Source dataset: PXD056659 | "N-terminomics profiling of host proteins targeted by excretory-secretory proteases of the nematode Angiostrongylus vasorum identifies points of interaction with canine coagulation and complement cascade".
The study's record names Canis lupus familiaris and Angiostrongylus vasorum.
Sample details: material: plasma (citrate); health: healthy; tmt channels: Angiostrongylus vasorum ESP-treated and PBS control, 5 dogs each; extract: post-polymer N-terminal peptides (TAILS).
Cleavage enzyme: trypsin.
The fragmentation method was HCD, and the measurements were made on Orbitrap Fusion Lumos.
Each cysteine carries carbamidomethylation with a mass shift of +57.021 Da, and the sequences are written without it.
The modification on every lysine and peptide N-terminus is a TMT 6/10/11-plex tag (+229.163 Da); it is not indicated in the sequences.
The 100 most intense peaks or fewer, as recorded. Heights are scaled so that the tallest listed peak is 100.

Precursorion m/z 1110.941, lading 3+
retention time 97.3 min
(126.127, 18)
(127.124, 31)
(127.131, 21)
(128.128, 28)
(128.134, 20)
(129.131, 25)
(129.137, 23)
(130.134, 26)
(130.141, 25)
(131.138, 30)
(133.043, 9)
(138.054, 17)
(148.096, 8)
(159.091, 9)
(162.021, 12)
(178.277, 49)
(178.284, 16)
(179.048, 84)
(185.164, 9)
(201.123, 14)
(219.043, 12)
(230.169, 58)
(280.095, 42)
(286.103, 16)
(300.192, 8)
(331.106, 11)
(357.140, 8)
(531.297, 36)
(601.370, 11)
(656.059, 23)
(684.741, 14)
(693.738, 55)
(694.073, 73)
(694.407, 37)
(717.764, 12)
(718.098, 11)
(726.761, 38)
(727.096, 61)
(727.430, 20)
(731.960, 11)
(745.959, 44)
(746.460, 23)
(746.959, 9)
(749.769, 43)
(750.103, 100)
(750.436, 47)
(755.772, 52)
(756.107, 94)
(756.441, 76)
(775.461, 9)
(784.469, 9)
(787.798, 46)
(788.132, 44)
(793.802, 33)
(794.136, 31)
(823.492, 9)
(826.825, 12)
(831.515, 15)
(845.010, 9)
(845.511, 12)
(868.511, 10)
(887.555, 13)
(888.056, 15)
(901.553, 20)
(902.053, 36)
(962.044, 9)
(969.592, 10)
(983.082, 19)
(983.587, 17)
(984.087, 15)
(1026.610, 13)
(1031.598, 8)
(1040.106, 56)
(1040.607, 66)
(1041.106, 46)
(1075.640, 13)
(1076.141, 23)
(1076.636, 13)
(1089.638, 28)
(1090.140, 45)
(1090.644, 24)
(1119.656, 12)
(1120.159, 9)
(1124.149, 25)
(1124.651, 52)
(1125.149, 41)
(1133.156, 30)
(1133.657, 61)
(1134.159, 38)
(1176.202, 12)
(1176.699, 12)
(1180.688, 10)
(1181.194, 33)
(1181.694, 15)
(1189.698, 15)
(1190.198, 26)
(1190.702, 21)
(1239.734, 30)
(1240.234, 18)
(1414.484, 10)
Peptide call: SVDKSTGKPTLYNVSLVLSDTASTC
How sure: 0.99
Formula: C136[13C]12H247N32[15N]3O48S | Monoisotopic mass: 3329.7997 Da | Bond coverage: 12 of 24 | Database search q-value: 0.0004 | Protein: Ig-like domain-containing protein (A0A8P0TLC0) | Protein positions: 101-125 | Termini: one end was not made by the enzyme
Fragment annotation: y1 179.048 | y2 280.095 | b3 531.297 | b7 1133.657 | b8²⁺ 745.959 | b10²⁺ 845.010 | b11²⁺ 901.553 | b12²⁺ 983.082 | b13²⁺ 1040.106 | b14²⁺ 1089.638 | b15²⁺ 1133.156 | b16²⁺ 1189.698 | b13-NH3²⁺ 1031.598 | b15-H2O²⁺ 1124.149 | b15-NH3²⁺ 1124.651 | b16-H2O²⁺ 1180.688 | b16-NH3²⁺ 1181.194 | internal VSL 300.192 | immonium C(cam) 133.043 | tag ion 230.169 | reporter 126.127 | reporter 127.124 | reporter 127.131 | reporter 128.128 | reporter 128.134 | reporter 129.131 | reporter 129.137 | reporter 130.134 | reporter 130.141 | reporter 131.138 | b8²⁺ 13C 746.460 | b8²⁺ 13C2 746.959 | b10²⁺ 13C 845.511 | b11²⁺ 13C 902.053 | b12²⁺ 13C 983.587 | b12²⁺ 13C2 984.087 | b13²⁺ 13C 1040.607 | b13²⁺ 13C2 1041.106 | b14²⁺ 13C 1090.140 | b14²⁺ 13C2 1090.644 | b15-NH3²⁺ 13C 1125.149 | b16-NH3²⁺ 13C 1181.694 | b16²⁺ 13C 1190.198 | b16²⁺ 13C2 1190.702